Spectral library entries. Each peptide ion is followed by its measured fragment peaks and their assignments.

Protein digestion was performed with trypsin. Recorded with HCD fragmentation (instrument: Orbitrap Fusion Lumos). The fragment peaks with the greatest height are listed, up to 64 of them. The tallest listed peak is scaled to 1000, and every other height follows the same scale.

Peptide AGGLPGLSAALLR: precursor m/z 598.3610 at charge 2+
897.550 | 1000 "y9"
449.279 | 457 "y9++"
271.176 | 294 "y2-NH3"
800.498 | 143 "y8"
630.393 | 126 "y6"
186.087 | 107 "b3"
299.171 | 61 "b4"
743.476 | 45 "y7"
178.269 | 43
543.360 | 42 "y5"
155.081 | 38 "int. PG"
268.165 | 31 "int. GLP"
472.323 | 29 "y4"
178.259 | 28
143.118 | 24
175.119 | 22 "y1"
129.066 | 17 "b2"
254.149 | 17
141.066 | 16
880.526 | 15 "y9-NH3"
368.229 | 13
401.287 | 12 "y3"
538.335 | 11
505.821 | 11 "y10++"
200.139 | 11
440.273 | 10 "y9-H2O++"
283.140 | 10
Confidence in the match: 0.99